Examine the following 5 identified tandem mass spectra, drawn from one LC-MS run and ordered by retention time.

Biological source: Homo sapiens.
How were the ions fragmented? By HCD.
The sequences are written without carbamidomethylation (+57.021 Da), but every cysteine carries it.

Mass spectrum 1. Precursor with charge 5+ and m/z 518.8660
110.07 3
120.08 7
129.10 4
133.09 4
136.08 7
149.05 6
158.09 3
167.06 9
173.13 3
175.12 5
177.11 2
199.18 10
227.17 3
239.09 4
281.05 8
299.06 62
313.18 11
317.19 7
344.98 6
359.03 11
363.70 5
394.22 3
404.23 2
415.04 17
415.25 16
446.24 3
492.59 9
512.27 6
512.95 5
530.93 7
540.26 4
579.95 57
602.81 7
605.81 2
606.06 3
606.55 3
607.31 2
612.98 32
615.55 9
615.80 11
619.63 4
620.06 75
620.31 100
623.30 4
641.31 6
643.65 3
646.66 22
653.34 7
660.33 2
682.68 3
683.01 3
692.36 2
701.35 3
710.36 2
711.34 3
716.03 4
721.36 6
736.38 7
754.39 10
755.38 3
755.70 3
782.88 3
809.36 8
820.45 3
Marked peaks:
120.08	F immonium
136.08	Y immonium
158.09	y1-NH3
175.12	y1
317.19	y3
446.24	y4
492.59	y13 3+
530.93	y14 3+
540.26	int(GRYY)
579.95	y15 3+
602.81	y11 2+
612.98	y16 3+
646.66	y17 3+
653.34	b5
660.33	y12 2+
721.36	y7
736.38	b6-H2O
754.39	b6
Ranked matches: {"IGRYYTVFDRDNNRVGFAEAAR": "99%"}
PTMs: none

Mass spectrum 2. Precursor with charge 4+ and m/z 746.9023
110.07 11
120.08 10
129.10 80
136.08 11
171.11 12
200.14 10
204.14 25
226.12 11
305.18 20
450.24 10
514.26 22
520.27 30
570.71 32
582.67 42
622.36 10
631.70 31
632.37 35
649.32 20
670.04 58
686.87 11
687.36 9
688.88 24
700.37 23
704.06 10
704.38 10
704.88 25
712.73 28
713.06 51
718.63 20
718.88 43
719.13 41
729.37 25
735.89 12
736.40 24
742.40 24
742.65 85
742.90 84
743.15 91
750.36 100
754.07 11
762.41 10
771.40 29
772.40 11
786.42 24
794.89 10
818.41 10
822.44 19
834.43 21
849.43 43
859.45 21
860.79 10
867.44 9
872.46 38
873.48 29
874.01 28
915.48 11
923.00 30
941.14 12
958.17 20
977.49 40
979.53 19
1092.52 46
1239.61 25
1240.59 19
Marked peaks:
110.07	H immonium
120.08	F immonium
129.10	y1-H2O
171.11	b2
200.14	int(AK)
204.14	y2
305.18	y3
450.24	b9 2+
514.26	b10 2+
520.27	y5
582.67	b16 3+
631.70	b17 3+
649.32	y6
670.04	b18 3+
700.37	b7
704.38	y25 4+
712.73	b19 3+
713.06	b19 3+ iso1
718.63	y26 4+
718.88	y26 4+ iso1
719.13	y26 4+ iso2
742.40	p-H2O 4+
742.65	p-NH3 4+
742.90	p-NH3 4+ iso1
743.15	p-NH3 4+ iso2
750.36	y7
762.41	y20 3+
771.40	b8
822.44	b22 3+
849.43	y8
872.46	y23 3+
923.00	y16 2+
977.49	y9
979.53	y17 2+
1092.52	y10
Ranked matches: {"LGAKDNTAQQIKKVLHFDQVTENTTGK": "99%"}
PTMs: none

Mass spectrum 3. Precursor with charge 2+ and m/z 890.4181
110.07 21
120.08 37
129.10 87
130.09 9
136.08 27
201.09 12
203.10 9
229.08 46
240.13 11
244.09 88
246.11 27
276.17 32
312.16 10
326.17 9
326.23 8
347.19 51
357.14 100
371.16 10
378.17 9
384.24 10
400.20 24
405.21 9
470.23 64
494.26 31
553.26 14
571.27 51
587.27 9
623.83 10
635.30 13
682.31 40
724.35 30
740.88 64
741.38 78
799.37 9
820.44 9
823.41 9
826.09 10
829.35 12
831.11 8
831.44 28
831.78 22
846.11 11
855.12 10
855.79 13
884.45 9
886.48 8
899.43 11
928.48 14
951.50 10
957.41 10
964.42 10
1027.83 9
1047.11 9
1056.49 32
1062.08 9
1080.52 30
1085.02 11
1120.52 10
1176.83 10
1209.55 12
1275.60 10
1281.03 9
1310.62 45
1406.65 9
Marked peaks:
120.08	F immonium
201.09	a2
229.08	b2
244.09	int(DQ)
276.17	int(FK)
347.19	y3
357.14	b3
378.17	int(TEF)
405.21	int(EFK)
470.23	b4
494.26	y4
553.26	b5-H2O
571.27	b5
682.31	b6-H2O
724.35	y6
823.41	y7
829.35	b7
957.41	b8
1056.49	b9
1080.52	y9
1209.55	y10
1310.62	y11
1406.65	y12-NH3
Ranked matches: {"(+42.01)-ADQLTEEQVTEFKEA": "99%"}
PTMs: acetylation on the N-terminus

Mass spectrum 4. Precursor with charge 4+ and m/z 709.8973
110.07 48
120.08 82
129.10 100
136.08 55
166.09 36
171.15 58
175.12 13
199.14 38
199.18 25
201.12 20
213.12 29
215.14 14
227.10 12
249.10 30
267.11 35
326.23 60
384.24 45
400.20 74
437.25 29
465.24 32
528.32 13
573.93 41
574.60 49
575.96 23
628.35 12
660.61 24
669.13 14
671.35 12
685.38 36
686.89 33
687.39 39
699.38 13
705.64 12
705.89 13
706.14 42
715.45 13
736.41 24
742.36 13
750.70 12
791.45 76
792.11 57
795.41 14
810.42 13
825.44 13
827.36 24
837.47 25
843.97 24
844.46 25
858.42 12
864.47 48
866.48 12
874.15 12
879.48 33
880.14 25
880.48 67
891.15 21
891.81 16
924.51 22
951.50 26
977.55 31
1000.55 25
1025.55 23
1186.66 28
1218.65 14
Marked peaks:
110.07	H immonium
120.08	F immonium
166.09	y1
171.15	a2
199.14	b2
437.25	a4
465.24	b4
686.89	y11 2+
687.39	y11 2+ iso1
705.64	p-NH3 4+
705.89	p-NH3 4+ iso1
706.14	p-NH3 4+ iso2
791.45	y20 3+
843.97	y14 2+
864.47	y6
866.48	b16 2+
879.48	y15 2+
880.14	y22 3+
891.15	b23 3+
951.50	b8
977.55	y7
1186.66	y20 2+
Ranked matches: {"VVEHPEFLKAGKEPGLQIWRVEKF": "90%"}
PTMs: none

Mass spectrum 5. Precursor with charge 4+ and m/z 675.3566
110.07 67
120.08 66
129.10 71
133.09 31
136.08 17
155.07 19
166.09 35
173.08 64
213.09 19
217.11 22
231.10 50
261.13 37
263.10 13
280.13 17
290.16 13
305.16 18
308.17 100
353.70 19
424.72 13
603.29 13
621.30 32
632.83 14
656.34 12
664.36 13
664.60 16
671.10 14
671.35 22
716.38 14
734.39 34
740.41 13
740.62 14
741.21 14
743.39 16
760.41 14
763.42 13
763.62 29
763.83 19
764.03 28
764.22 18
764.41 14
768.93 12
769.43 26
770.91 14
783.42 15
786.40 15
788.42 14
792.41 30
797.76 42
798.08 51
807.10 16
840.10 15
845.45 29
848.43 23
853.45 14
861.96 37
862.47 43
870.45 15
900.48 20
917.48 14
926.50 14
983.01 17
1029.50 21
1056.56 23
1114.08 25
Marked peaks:
110.07	H immonium
120.08	F immonium
166.09	y1
263.10	y2-NH3
280.13	y2
290.16	b3-H2O
308.17	b3
424.72	b8 2+
603.29	b6-H2O
621.30	b6
632.83	y21 4+
671.10	p-NH3 4+
671.35	p-NH3 4+ iso1
716.38	b7-H2O
734.39	b7
760.41	y12-NH3 2+
764.41	b20 3+
768.93	y12 2+
797.76	y20 3+
807.10	b21 3+
848.43	b8
853.45	y14-NH3 2+
861.96	y14 2+
862.47	y14 2+ iso1
917.48	y15-NH3 2+
983.01	y16 2+
Ranked matches: {"LGHPDTLNQGEFKELVRKDLQNF": "90%"}
PTMs: none